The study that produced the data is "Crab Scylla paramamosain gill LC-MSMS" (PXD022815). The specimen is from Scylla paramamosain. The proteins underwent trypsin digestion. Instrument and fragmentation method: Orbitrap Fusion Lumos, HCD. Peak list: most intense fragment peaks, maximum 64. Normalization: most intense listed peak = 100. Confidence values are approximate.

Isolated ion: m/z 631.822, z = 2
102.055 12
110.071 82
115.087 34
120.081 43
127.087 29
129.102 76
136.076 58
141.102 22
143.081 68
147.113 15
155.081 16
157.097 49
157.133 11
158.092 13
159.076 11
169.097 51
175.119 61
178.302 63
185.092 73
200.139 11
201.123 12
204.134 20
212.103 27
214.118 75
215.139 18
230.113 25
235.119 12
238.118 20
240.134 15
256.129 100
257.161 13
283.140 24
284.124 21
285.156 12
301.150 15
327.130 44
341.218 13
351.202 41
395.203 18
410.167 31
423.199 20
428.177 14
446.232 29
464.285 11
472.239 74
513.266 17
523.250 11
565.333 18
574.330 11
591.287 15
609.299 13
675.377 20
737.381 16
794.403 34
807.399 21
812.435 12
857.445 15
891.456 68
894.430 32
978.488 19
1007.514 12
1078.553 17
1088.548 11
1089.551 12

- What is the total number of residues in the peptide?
  Residue count: 14.

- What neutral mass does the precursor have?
  In daltons, 1261.629, from (m/z − 1.00728) × 2.

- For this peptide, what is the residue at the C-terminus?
  Lysine, symbol K.

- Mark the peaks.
  147.113 y1 | 204.134 y2 | 351.202 y3 | 464.285 y4 | 565.333 y5 | 737.381 y7 | 794.403 y8 | 891.456 y9 | 446.232 y9²⁺ | 978.488 y10 | 143.081 b2 | 214.118 b3 | 285.156 b4 | 129.102 y1-H2O | 894.430 b11-H2O | 115.087 a2 | 257.161 a4 | 212.103 int PGG | 230.113 int AAS | 238.118 int ASP-H2O | 256.129 int ASP | 301.150 int AAAS | 327.130 int PGGD | 428.177 int PGGDT | 120.081 imm F

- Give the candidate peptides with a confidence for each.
  1. AAAASPGGDTIFGK, 0.99

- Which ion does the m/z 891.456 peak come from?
  m/z 891.456 is identified as y9, representing the last 9 residues (PGGDTIFGK), charge 1+.

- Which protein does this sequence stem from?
  HIT domain-containing protein (O3P69_018752, A0AAW0SRM6), residues 36 to 49.

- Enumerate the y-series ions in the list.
  y1, y2, y3, y4, y5, y7, y8, y9 and y10.

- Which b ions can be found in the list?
  b2, b3 and b4.